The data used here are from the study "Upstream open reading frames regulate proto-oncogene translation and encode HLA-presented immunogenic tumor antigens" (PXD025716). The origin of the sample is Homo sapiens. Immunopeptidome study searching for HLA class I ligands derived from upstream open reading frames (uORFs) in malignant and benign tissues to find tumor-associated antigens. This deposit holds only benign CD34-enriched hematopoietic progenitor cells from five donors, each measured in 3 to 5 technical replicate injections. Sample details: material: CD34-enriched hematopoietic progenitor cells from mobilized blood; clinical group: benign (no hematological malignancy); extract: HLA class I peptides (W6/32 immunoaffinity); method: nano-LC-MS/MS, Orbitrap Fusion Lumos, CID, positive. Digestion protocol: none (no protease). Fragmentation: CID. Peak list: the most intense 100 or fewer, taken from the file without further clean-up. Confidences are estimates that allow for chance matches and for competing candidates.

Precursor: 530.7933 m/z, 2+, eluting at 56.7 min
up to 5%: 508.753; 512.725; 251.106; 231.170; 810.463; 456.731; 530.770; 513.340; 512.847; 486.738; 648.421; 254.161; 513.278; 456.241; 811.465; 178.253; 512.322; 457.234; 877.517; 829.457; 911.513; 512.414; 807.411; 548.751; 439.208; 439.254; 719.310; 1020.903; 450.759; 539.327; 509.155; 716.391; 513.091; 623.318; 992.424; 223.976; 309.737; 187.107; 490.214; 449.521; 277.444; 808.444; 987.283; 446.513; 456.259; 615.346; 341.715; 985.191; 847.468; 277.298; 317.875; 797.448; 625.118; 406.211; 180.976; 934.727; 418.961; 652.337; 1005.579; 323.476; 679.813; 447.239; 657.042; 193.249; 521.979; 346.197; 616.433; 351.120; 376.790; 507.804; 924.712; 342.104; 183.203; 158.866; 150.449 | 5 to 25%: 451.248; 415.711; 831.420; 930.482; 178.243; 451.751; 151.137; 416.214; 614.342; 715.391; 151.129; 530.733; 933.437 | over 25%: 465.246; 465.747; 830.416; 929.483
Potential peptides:
1) RPFNVTDVL 99%
Modified residues: none
Calculated monoisotopic mass: 1059.5713 Da
Precursor mass error: +0.7 ppm
Share of listed intensity explained: 58%
Cleavages seen: 5 of 8
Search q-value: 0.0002
Observed mass: 1059.572 Da
Order not fixed by the main ion series: R1-P2, F3-V5
Identified fragments:
mz,ion
231.170,y2
254.161,b2
346.197,y3
415.711,b7++
416.214,b7++ isotope
456.241,b8-H2O++
456.731,b8-NH3++
457.234,b8-NH3++ isotope
465.246,b8++
465.747,b8++ isotope
614.342,b5
615.346,b5 isotope
715.391,b6
716.391,b6 isotope
830.416,b7
831.420,b7 isotope
929.483,b8
930.482,b8 isotope